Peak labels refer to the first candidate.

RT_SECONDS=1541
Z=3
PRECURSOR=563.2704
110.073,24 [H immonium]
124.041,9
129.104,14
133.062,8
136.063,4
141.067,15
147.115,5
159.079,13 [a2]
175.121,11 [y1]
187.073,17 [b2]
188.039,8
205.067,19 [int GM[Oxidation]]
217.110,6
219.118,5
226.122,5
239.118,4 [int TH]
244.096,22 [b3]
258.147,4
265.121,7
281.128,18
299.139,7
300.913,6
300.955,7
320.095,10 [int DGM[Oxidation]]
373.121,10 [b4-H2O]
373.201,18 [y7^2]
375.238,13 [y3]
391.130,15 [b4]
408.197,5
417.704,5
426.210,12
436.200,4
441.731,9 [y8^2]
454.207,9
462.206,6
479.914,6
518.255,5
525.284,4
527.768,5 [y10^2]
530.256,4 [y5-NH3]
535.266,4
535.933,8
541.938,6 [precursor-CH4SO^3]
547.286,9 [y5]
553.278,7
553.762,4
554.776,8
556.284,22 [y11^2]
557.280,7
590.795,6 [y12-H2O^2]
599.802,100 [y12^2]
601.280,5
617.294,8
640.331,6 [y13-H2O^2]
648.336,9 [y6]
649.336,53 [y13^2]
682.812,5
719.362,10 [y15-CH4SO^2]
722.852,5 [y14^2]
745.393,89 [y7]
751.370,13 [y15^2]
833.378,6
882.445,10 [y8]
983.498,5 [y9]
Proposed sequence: ADGM[Oxidation]VSGATHPTGDTVR - 0.99
PTMs: oxidation on M4
Formula: C67H110N22O27S
Precursor error: +15.5 ppm
Intensity explained: 69%
Bond coverage: 13 of 16
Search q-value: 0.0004
Precursor neutral mass: 1686.789 Da
Stretches of unproven order: A1-D2, G13-D14, T15-V16

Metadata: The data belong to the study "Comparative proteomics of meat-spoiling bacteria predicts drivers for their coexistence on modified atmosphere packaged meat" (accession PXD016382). Conditions of this sample: material: bacterial cells; medium: meat simulation medium; time: exponential growth phase. Cleaved with trypsin. Fragmentation: HCD; instrument: Q Exactive HF-X.